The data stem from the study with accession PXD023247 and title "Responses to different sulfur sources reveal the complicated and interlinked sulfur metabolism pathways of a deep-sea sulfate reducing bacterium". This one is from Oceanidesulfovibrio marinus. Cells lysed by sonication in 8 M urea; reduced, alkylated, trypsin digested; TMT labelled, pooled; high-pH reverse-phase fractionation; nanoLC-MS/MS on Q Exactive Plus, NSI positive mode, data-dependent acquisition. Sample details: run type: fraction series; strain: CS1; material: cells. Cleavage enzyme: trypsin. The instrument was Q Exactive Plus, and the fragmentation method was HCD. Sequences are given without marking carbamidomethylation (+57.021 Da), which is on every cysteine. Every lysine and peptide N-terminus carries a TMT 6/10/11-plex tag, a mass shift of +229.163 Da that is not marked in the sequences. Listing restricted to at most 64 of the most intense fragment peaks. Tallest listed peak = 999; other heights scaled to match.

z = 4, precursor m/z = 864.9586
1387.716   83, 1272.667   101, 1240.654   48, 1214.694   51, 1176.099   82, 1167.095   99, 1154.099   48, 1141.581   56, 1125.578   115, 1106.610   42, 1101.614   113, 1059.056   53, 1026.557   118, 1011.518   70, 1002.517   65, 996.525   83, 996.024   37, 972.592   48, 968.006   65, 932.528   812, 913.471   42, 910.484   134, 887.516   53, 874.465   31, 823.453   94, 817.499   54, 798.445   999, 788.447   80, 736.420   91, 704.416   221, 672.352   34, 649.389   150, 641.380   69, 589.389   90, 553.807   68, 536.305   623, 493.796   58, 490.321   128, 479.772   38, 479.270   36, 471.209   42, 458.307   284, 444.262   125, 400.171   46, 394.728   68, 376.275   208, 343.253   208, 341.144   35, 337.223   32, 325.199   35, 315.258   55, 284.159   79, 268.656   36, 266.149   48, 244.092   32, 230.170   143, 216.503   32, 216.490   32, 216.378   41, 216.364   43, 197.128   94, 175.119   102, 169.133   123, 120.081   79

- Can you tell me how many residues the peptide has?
  Residues: 28.

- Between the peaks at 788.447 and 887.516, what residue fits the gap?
  gap=99.069; residue=valine (V); residue mass=99.068

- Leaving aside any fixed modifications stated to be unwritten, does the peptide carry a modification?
  No, none to report.

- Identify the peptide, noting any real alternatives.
  GPGTVFVVDLPLDHEESIDTPVSSSICK
ID confidence: 99%

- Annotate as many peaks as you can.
  Imm-F = 120.081, cleaved tag = 230.170, PVS-H2O internal = 266.149, y2(2+) = 268.656, PVS internal = 284.159, y3(2+) = 325.199, y1 = 376.275, y2 = 536.305, y8(2+) = 553.807, b5 = 641.380, y3 = 649.389, y4 = 736.420, b6 = 788.447, y5 = 823.453, b7 = 887.516, y6 = 910.484, b16(2+) = 968.006, b17-H2O(2+) = 1002.517, b17(2+) = 1011.518, b18-H2O(2+) = 1059.056, b9 = 1101.614, y8 = 1106.610, b19(2+) = 1125.578, b20-H2O(2+) = 1167.095, b20(2+) = 1176.099, b10 = 1214.694
Probable co-eluting peptide: LFVDIDPQDAVIR, 2+, precursor 865.49. Ions: y1 = 175.119, y4 = 458.307, b2 = 490.321, b3 = 589.389, b4 = 704.416, y7 = 798.445, b5 = 817.499, y8 = 913.471, b6 = 932.528, y9 = 1026.557, y10 = 1141.581, y11 = 1240.654, b9 = 1272.667, y12 = 1387.716